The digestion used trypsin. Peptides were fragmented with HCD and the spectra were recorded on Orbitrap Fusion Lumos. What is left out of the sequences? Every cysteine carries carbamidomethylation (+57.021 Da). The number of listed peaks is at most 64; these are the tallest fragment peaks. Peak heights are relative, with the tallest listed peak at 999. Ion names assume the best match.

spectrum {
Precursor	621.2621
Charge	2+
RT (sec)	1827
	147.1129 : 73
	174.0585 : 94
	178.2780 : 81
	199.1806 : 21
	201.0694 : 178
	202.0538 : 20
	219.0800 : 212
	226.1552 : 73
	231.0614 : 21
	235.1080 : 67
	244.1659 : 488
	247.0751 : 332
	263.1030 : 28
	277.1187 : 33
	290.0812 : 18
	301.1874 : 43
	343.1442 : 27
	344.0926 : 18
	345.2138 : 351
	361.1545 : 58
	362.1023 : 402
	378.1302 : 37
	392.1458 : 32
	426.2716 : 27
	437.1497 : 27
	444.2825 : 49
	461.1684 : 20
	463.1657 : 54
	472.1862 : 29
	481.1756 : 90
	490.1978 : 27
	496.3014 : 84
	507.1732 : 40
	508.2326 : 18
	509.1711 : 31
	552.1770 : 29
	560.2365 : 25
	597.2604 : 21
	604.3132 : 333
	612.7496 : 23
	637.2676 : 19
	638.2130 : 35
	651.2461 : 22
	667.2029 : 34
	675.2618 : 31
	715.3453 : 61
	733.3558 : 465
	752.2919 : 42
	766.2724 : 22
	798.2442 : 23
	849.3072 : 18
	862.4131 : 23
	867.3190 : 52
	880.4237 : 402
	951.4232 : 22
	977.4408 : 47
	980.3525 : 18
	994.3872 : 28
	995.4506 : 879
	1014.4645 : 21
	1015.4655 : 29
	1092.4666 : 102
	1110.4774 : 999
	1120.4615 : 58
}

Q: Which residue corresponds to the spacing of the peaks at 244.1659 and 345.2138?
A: Gap: 101.0479 | Match: threonine (T) | Residue mass: 101.0477

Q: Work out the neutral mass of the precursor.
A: Using (m/z − 1.00728) × 2, the mass is 1240.510 Da.

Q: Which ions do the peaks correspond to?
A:
| m/z | ion |
|---|---|
| 147.11 | y1 |
| 219.08 | a2 |
| 226.16 | y2-H2O |
| 231.06 | DD internal |
| 235.11 | DF-CO internal |
| 244.17 | y2 |
| 247.08 | b2 |
| 263.10 | DF internal |
| 277.12 | FE internal |
| 290.08 | EC internal |
| 343.14 | CVT-H2O internal |
| 344.09 | b3-H2O |
| 345.21 | y3 |
| 361.15 | CVT internal |
| 362.10 | b3 |
| 378.13 | DDF internal |
| 392.15 | DFE internal |
| 426.27 | y4-H2O |
| 437.15 | FEC internal |
| 444.28 | y4 |
| 481.18 | a4 |
| 490.20 | ECVT internal |
| 507.17 | DDFE internal |
| 509.17 | b4 |
| 552.18 | DFEC internal |
| 604.31 | y5 |
| 612.75 | parent-NH3++ |
| 638.21 | b5 |
| 715.35 | y6-H2O |
| 733.36 | y6 |
| 798.24 | b6 |
| 862.41 | y7-H2O |
| 880.42 | y7 |
| 977.44 | y8-H2O |
| 980.35 | b8-H2O |
| 995.45 | y8 |
| 1092.47 | y9-H2O |
| 1110.48 | y9 |

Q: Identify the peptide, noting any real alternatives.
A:
1. MDDFECVTPK 0.99

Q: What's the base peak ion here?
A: m/z 1110.4774 is assigned as y9, that is, the last 9 residues (DDFECVTPK), charge 1+.